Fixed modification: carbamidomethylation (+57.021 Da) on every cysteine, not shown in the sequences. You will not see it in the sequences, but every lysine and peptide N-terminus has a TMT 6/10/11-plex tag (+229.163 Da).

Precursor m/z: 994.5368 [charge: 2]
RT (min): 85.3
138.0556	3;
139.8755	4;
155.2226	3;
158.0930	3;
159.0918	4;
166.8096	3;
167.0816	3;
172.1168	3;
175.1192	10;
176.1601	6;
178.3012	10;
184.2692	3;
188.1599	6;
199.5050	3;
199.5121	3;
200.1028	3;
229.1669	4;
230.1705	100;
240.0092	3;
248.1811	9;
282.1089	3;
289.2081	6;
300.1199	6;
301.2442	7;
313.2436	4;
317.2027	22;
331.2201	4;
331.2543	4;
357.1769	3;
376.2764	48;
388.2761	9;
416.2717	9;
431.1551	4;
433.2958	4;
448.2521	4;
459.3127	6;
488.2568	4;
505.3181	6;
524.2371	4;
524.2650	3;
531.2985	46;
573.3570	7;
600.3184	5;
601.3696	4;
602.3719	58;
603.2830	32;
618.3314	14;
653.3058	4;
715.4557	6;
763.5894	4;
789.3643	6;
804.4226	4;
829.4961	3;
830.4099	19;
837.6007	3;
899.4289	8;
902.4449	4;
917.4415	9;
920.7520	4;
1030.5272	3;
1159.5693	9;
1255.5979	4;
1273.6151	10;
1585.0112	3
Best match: SVDSPDSLENIPEK (secure)
Elemental formula: C80[13C]8H144N18[15N]2O31 | Share of listed intensity explained: 66% | Bonds covered: 12 of 13 | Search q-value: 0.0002 | From protein: Rho-related GTP-binding protein RhoB (Rhob, P62746) | Residues: 85-98 | Precursor neutral mass: 1987.059 Da
Annotated peaks: 230.1705 is whole tag; 282.1089 is DSP-H2O internal; 289.2081 is a1; 300.1199 is DSP internal; 317.2027 is b1; 357.1769 is LEN internal; 376.2764 is y1; 388.2761 is a2; 416.2717 is b2; 505.3181 is y2; 531.2985 is b3; 600.3184 is b4-H2O; 602.3719 is y3; 618.3314 is b4; 715.4557 is y4; 829.4961 is y5; 830.4099 is b6; 899.4289 is b7-H2O; 917.4415 is b7; 1030.5272 is b8; 1159.5693 is b9; 1255.5979 is b10-H2O; 1273.6151 is b10

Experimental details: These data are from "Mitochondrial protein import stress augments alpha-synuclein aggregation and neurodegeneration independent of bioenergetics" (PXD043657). Material from Mus musculus was analysed. Recorded for this sample: material: spinal cord, Triton X-100 insoluble fraction; extract: 0.5% Triton X-100 insoluble fraction. The digest was prepared with trypsin. Mass spectrometer: Orbitrap Fusion Lumos.